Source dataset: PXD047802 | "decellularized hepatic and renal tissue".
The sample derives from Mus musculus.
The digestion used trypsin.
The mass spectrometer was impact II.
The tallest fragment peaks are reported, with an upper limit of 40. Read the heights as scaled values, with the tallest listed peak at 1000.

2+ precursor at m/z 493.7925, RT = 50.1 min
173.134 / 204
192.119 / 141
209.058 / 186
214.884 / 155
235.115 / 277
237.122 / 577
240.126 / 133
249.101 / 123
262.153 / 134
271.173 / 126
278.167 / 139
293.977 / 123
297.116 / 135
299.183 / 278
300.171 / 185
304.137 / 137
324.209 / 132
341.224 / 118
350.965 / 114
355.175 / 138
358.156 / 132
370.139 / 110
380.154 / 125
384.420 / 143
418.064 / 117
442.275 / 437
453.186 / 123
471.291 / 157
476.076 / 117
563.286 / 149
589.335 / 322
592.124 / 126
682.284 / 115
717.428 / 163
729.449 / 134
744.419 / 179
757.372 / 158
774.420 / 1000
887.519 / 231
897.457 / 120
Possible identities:
  VLGQFPAVR (0.98)
Modifications: none
Formula: C46H75N13O11
Monoisotopic mass: 985.5709 Da
Precursor error: -0.5 ppm
Explained intensity: 26%
Bond coverage: 4 of 8
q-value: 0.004
From protein: Collagen alpha-3(VI) chain (Col6a3, E9PWQ3)
Location: 847-855
Precursor neutral mass: 985.570 Da
Order not shown by the fragments: G3-Q4, P6-R9
Fragment annotation:
- y4, 442.275
- y5, 589.335
- y7, 774.420
- y8, 887.519